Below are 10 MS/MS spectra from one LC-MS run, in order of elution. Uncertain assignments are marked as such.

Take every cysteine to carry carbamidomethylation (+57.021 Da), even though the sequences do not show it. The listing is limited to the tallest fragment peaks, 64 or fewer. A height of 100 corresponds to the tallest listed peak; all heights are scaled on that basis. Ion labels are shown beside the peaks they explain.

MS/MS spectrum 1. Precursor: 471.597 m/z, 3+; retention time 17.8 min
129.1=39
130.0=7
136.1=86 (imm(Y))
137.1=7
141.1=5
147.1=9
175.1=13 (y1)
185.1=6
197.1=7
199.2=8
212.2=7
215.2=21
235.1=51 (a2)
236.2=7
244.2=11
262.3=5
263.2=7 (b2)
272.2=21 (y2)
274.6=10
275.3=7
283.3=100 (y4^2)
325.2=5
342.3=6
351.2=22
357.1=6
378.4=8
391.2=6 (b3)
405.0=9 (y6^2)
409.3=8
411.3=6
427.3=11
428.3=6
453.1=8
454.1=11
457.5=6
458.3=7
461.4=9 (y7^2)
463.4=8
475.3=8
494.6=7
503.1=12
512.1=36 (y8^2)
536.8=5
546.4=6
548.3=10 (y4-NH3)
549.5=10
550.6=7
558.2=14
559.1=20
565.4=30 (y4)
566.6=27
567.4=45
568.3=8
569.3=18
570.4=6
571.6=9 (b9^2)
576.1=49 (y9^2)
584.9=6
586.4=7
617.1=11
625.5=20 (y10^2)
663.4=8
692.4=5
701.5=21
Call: YVQTLKDHRPR
Match confidence: secure
Formula: C62H101N21O17
Monoisotopic mass: 1411.7684 Da
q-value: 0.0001
Protein's organism: Mus musculus
Neutral mass: 1411.769 Da

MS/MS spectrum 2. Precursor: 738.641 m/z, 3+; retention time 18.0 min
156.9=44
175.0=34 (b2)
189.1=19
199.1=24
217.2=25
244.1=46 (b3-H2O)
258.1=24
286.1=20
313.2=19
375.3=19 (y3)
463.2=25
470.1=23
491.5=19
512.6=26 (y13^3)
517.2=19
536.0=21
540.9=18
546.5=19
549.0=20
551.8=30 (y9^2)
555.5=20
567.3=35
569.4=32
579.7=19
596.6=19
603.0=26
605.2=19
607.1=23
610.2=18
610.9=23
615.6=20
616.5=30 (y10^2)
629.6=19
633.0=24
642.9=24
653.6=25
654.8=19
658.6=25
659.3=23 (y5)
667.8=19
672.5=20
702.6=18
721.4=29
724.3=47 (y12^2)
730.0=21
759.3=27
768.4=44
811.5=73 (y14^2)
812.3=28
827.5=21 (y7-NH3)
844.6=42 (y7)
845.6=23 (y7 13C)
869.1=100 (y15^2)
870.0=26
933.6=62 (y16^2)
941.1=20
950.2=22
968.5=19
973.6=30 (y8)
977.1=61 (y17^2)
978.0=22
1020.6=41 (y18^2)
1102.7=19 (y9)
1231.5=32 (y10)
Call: SSSSEDSSSEEEEGQRQPMK
Match confidence: secure
Formula: C84H136N26O42S
Monoisotopic mass: 2212.9026 Da
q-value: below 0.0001
Protein's organism: Mus musculus
Neutral mass: 2212.901 Da

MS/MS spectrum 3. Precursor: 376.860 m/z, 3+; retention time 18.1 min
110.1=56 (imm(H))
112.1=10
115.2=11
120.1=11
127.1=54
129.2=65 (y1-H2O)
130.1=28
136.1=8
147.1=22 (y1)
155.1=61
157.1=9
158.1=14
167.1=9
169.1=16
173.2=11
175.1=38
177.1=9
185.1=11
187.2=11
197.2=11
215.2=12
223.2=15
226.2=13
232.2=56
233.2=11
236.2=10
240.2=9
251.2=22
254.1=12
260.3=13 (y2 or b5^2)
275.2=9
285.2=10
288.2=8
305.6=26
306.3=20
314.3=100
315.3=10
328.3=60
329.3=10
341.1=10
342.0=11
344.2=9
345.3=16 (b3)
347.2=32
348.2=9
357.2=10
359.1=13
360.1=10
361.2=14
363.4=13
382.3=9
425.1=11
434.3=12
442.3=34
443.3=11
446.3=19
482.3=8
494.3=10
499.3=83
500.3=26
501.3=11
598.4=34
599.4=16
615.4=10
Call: QESSSHNVIK
Match confidence: favoured
Also possible: PATVGGDPSTAR [outside chance]
More than one sequence is compatible with the scan.
Neutral mass: 1127.558 Da

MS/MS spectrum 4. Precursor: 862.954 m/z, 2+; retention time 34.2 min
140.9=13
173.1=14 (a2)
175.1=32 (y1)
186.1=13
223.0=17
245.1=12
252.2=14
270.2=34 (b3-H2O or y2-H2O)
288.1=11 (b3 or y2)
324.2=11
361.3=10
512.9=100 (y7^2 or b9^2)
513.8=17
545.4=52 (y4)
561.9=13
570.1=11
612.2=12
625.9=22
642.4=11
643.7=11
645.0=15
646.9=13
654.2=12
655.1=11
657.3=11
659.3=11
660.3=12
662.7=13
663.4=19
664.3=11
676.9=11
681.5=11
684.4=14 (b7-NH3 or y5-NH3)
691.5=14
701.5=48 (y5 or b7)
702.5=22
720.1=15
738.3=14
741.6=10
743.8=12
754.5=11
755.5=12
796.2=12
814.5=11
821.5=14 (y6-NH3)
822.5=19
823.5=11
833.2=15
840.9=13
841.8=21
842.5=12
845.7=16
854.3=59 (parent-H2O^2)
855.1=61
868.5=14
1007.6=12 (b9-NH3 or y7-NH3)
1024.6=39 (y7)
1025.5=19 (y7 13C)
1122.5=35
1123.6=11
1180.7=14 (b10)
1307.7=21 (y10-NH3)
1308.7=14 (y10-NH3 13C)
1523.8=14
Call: VTSLGKDWHRPCLR
Match confidence: secure
Formula: C75H121N25O20S
Monoisotopic mass: 1723.8940 Da
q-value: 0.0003
Protein's organism: Mus musculus
Neutral mass: 1723.893 Da

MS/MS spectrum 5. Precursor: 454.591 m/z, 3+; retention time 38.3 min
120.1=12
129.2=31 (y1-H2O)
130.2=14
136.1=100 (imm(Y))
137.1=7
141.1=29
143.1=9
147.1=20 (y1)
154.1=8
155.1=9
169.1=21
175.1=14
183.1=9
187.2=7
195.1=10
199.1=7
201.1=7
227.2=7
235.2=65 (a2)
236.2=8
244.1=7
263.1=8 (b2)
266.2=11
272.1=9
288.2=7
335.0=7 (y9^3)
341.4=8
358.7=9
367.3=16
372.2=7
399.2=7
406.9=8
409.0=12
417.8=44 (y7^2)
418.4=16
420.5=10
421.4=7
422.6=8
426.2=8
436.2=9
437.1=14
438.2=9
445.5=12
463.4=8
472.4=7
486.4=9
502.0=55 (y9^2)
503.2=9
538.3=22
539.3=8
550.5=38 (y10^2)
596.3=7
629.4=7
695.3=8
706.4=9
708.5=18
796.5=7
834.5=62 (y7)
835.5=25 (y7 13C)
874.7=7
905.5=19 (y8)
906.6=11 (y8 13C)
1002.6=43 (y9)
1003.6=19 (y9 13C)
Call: YVPPAPGRYTIK
Match confidence: secure
Formula: C65H100N16O16
Monoisotopic mass: 1360.7503 Da
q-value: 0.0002
Protein's organism: Mus musculus
Neutral mass: 1360.751 Da

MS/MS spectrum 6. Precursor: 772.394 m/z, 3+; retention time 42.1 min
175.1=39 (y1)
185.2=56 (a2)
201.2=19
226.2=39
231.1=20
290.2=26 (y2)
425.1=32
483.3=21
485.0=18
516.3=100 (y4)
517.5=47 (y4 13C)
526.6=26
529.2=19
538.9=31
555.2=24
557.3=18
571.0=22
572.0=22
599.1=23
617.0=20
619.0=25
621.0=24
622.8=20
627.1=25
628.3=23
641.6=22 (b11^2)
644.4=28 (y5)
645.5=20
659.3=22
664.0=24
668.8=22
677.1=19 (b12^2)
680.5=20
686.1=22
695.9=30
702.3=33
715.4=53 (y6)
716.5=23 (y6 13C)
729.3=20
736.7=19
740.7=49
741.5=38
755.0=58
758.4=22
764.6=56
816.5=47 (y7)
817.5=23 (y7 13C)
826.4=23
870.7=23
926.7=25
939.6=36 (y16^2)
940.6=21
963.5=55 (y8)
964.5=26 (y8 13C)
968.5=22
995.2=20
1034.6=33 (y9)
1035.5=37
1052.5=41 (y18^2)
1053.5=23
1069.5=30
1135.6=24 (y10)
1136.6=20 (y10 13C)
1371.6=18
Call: LVPKHEEEAFTAFTAKPEDR
Match confidence: secure
Formula: C104H159N27O33
Monoisotopic mass: 2314.1594 Da
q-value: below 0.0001
Protein's organism: Mus musculus
Neutral mass: 2314.160 Da

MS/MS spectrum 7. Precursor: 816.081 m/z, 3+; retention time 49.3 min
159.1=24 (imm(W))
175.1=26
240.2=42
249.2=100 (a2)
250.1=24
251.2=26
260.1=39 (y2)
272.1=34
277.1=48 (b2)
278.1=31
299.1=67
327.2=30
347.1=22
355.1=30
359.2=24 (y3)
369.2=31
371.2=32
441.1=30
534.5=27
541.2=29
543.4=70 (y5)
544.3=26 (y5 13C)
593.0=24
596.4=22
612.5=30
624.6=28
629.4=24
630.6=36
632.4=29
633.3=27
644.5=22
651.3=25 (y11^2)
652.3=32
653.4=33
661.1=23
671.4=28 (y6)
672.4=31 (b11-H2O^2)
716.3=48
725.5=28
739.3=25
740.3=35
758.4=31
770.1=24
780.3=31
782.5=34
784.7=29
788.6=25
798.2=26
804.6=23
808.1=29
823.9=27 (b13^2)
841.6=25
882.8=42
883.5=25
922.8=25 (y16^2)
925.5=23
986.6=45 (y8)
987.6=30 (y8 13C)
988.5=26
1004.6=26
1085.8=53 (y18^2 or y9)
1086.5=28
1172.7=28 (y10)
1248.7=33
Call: IYYYNADDKQSVWEKPSVLK
Match confidence: secure
Formula: C114H168N26O34
Monoisotopic mass: 2445.2216 Da
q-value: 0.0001
Protein's organism: Mus musculus
Neutral mass: 2445.221 Da

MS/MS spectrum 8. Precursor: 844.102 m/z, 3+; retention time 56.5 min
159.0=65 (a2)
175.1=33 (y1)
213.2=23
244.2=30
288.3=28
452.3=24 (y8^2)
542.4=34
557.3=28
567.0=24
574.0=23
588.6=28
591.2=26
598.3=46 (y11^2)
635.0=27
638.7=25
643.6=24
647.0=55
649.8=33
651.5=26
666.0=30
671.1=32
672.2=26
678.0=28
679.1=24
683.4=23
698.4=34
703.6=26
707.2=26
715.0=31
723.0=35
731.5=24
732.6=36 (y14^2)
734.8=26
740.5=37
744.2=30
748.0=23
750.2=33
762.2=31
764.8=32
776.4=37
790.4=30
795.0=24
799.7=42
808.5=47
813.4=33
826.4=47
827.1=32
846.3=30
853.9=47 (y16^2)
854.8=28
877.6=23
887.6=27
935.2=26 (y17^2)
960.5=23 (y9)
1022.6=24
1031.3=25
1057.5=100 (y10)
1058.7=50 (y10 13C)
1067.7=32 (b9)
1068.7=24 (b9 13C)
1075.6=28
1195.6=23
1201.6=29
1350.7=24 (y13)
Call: SVPTNYYELLGVHPGASAEEIKR
Match confidence: probable
Formula: C113H176N30O36
Monoisotopic mass: 2529.2864 Da
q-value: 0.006
Protein's organism: Mus musculus
Neutral mass: 2529.284 Da

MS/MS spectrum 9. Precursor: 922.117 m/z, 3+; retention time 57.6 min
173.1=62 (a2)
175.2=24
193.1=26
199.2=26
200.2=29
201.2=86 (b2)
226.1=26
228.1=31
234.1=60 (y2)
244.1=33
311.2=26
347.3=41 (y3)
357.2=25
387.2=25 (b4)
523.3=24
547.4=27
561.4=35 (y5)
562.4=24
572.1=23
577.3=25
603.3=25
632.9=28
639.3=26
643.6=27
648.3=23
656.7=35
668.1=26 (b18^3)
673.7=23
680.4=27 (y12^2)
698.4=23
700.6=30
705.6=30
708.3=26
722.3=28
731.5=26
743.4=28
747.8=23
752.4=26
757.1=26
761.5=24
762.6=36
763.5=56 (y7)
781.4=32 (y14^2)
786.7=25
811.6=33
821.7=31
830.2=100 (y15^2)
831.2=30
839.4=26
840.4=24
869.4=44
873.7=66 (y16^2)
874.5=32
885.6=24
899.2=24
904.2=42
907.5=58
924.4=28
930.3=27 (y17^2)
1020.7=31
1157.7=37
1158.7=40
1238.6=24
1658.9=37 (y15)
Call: AEEGYENLLSPSDM[+15.9949]AHIKSDTLISK
Match confidence: probable
Formula: C118H190N30O44S
Monoisotopic mass: 2763.3273 Da
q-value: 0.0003
Protein's organism: Mus musculus
Neutral mass: 2763.329 Da

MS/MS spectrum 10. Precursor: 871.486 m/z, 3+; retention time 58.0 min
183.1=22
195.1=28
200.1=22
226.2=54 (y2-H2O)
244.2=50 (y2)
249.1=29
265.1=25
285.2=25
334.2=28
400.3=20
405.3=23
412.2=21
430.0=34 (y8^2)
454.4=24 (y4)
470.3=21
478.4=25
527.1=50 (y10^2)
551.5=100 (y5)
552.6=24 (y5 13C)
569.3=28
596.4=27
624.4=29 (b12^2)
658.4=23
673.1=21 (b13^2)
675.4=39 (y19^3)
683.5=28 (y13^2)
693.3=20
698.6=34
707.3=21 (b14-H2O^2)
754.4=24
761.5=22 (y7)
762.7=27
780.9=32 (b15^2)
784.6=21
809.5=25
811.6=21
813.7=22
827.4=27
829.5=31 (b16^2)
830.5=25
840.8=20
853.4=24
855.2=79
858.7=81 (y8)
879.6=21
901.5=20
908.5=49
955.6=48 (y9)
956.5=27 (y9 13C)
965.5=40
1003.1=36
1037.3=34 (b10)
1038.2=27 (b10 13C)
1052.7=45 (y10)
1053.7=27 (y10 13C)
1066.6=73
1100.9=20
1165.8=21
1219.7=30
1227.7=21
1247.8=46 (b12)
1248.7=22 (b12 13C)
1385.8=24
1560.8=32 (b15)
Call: SGTTDKPRPPPLPSEPPPPLPPLPK
Match confidence: probable
Formula: C121H194N30O34
Monoisotopic mass: 2611.4374 Da
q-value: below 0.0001
Protein's organism: Mus musculus
Neutral mass: 2611.436 Da

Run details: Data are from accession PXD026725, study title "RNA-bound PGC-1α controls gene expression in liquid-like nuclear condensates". The sample is from Mus musculus. The study asks how the C-terminal domain of the transcriptional coactivator PGC-1α binds RNA and assembles protein complexes in muscle cells. Recombinant His-tagged PGC-1α CTD was used to pull down interacting proteins from C2C12 myotube nuclear extracts, with or without RNase treatment, against no-bait controls; TMT proteomics was also performed. The digesting enzyme was trypsin. Expect fragment mass errors of up to 0.5 m/z.